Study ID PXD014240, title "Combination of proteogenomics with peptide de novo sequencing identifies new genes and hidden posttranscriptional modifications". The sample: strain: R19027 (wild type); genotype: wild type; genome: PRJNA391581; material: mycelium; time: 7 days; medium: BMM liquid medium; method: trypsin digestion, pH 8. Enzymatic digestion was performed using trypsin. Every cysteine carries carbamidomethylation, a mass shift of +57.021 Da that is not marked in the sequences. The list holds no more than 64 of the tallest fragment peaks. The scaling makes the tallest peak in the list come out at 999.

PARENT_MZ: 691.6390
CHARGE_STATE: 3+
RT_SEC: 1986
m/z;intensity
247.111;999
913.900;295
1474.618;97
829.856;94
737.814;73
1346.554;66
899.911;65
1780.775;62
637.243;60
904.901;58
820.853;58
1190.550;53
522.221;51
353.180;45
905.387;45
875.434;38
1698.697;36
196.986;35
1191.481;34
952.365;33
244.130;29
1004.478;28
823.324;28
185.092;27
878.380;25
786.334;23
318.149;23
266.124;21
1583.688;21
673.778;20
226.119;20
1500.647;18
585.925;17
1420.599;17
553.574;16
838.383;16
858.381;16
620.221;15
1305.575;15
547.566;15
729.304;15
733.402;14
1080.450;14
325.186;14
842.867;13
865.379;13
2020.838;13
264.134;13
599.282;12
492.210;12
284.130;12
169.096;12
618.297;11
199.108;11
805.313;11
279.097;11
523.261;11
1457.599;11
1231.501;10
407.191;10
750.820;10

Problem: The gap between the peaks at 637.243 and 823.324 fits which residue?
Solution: The peaks are 186.081 apart, matching tryptophan (W) with residue mass 186.079.

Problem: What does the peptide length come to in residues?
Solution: Length: 17 residues.

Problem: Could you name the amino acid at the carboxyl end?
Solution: That is methionine (M).

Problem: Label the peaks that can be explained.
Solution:
- 247.11: y2
- 318.15: y3
- 599.28: y6
- 244.13: b2
- 407.19: b3
- 522.22: b4
- 637.24: b5
- 823.32: b6
- 952.37: b7
- 1080.45: b8
- 1346.55: b10
- 673.78: b10(2+)
- 1474.62: b11
- 737.81: b11(2+)
- 786.33: b12(2+)
- 829.86: b13(2+)
- 878.38: b14(2+)
- 913.90: b15(2+)
- 226.12: b2-H2O
- 620.22: b5-NH3
- 805.31: b6-H2O
- 1191.48: b9-H2O
- 1457.60: b11-NH3
- 729.30: b11-NH3(2+)
- 820.85: b13-H2O(2+)
- 904.90: b15-H2O(2+)
- 905.39: b15-NH3(2+)
- 169.10: internal PA
- 185.09: internal PS
- 266.12: internal HQ
- 279.10: internal DY
- 353.18: internal PSPA
- 523.26: internal KEHQ

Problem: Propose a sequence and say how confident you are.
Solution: KDYDDWEKEHQPSPAPM, probability 99%